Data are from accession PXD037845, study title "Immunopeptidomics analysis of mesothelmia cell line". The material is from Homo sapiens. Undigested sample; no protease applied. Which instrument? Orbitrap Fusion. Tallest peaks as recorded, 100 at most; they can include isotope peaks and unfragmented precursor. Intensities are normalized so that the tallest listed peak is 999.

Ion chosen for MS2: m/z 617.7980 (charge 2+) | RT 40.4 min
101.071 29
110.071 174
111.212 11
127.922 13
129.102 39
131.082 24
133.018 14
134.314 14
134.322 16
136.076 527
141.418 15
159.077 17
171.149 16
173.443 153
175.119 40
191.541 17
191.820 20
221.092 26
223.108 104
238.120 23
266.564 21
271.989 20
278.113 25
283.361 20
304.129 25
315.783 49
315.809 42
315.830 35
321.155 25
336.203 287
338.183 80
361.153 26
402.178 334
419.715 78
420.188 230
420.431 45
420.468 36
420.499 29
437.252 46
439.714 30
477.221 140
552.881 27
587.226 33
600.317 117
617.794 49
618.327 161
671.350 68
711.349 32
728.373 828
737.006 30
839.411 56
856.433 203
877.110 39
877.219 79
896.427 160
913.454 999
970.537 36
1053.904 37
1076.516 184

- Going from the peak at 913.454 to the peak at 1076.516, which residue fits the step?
  A difference of 163.062 is observed; it matches tyrosine (Y), residue mass 163.063.

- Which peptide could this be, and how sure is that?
  ASYGQGGYLYR
Match probability: 0.99
Other candidates: none

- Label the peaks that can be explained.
  913.454 y8, 728.373 y6, 136.076 Y immonium, 856.433 y7, 1076.516 y9, 896.427 y8-NH3, 338.183 y2, 671.350 y5, 839.411 y7-NH3, 617.794 precursor++, 175.119 y1, 711.349 y6-NH3, 101.071 Q immonium, 361.153 b4-H2O, 221.092 internal YG, 278.113 internal GGY, 304.129 b3-H2O, 321.155 y2-NH3, 131.082 a2, 159.077 b2

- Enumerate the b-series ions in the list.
  b2.

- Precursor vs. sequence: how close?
  Theory gives m/z 617.7962; the error is then +2.9 ppm.

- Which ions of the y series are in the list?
  y1, y2, y5, y6, y7, y8 and y9.